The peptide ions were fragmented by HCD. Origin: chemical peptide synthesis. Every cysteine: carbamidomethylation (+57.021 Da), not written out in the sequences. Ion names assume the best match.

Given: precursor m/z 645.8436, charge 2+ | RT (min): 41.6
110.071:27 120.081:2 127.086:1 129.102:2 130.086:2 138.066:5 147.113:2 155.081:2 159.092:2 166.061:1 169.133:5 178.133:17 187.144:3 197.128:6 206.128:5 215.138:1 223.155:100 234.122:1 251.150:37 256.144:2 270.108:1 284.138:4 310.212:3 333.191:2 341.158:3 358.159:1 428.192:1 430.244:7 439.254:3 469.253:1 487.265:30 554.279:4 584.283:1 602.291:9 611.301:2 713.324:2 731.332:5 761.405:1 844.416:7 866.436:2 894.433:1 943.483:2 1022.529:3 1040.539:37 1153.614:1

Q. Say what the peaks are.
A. 147.113 y1 +K; 333.191 y2 +W; 430.244 y3 +P; 487.265 y4 +G; 602.291 y5 +D; 731.332 y6 +E; 844.416 y7 +L; 943.483 y8 +V; 1040.539 y9 +P; 1153.614 y10 +I; 251.150 b2 +HI; 129.102 y1-H2O; 130.086 y1-NH3; 469.253 y4-H2O; 584.283 y5-H2O; 713.324 y6-H2O; 1022.529 y9-H2O; 223.155 a2; 127.086 internal-GP-CO; 155.081 internal-GP; 169.133 internal-PV-CO; 197.128 internal-PV; 256.144 internal-PW-CO; 270.108 internal-DGP; 284.138 internal-PW; 310.212 internal-IPV; 341.158 internal-GPW; 358.159 internal-LED; 439.254 internal-PVLE; 554.279 internal-PVLED; 611.301 internal-PVLEDG; 110.071 imm. H; 159.092 imm. W

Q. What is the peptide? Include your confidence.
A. HIPVLEDGPWK
Reliability: 0.99

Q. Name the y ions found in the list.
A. y1, y2, y3, y4, y5, y6, y7, y8, y9 and y10.